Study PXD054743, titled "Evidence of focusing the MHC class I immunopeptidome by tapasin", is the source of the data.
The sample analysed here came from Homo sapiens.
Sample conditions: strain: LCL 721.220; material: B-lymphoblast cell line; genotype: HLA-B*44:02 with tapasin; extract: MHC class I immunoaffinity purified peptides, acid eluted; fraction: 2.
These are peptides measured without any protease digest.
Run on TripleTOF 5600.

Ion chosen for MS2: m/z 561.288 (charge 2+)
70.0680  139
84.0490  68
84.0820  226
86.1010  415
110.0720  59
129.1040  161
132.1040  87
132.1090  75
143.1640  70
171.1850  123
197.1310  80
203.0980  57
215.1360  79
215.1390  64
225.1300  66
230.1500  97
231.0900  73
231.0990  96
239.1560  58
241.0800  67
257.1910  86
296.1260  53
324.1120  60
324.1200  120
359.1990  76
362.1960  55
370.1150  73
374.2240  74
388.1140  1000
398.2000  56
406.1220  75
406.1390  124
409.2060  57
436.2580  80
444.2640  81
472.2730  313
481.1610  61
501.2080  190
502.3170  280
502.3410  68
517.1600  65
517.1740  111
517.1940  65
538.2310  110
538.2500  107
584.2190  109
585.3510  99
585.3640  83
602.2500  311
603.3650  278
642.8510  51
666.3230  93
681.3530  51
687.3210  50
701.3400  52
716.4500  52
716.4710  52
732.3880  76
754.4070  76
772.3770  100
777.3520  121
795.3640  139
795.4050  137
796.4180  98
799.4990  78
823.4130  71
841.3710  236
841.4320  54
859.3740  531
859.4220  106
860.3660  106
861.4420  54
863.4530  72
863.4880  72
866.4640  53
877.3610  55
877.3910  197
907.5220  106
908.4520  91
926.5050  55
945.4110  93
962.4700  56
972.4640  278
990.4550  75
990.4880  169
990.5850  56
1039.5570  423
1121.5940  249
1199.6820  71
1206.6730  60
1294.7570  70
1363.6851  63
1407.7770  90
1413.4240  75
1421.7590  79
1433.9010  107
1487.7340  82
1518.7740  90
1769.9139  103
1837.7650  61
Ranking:
1. EEM(+15.99)LTKELL [secure]
Formula: C48H84N10O18S; Cleavages seen: 7 of 8; Protein match: BAG family molecular chaperone regulator 4 (BAG4, O95429); Precursor neutral mass: 1120.561 Da
Peaks accounted for: 132.1040 = y1; 231.0990 = a2; 241.0800 = b2-18; 374.2240 = y3; 388.1140 = b3-18; 406.1220 = b3; 472.2730 = LTKE internal; 501.2080 = b4-18; 502.3170 = y4; 585.3640 = y5-18; 602.2500 = b5-18; 603.3650 = y5; 716.4500 = y6; 859.3740 = b7-18; 860.3660 = b7-17; 863.4880 = y7; 877.3910 = b7; 972.4640 = b8-18; 990.4880 = b8